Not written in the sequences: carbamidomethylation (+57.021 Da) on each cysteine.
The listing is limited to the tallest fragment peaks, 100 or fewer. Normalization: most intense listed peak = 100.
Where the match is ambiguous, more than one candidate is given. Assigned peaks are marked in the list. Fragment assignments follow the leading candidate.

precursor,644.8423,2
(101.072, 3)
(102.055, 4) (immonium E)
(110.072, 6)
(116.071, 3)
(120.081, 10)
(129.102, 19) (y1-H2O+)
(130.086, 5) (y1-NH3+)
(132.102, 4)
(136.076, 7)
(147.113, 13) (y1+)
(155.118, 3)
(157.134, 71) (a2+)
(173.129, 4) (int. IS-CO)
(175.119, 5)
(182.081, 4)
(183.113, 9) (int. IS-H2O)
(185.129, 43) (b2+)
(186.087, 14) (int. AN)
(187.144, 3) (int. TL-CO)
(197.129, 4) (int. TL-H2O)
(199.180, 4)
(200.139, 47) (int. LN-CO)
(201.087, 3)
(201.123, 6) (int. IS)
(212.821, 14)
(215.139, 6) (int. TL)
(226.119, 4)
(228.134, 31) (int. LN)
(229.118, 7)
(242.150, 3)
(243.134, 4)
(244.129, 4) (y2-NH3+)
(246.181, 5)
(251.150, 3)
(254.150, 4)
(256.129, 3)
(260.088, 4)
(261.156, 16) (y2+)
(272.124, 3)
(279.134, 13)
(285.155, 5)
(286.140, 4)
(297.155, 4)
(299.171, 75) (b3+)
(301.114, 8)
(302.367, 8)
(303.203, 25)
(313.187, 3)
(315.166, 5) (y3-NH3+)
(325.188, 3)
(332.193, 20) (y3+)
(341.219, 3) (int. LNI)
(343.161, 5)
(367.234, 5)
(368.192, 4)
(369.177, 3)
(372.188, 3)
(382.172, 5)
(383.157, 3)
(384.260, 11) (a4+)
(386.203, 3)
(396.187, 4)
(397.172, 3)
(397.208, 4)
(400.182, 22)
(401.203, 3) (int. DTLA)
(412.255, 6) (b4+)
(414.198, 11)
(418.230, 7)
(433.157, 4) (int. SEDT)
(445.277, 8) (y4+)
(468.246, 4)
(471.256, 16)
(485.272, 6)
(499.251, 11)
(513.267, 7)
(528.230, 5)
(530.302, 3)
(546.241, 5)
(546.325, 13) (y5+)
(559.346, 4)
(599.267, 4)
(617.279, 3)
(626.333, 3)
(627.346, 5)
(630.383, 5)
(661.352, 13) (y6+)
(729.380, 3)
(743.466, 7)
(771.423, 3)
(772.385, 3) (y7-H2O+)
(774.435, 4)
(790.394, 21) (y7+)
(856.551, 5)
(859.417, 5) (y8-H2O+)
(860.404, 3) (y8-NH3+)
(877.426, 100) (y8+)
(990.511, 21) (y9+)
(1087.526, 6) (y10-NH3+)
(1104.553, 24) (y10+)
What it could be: {"ALNISEDTLANK": 0.99}
Chemical formula: C54H93N15O21
Cleavages seen: 10 of 11
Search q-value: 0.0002
Neutral mass: 1287.670 Da
Peptide ends: one end was not made by the enzyme

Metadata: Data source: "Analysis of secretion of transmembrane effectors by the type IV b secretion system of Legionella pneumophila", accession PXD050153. In terms of species, the sample is from Legionella pneumophila. Digestion: trypsin. MS instrument: Q Exactive | fragmentation: HCD.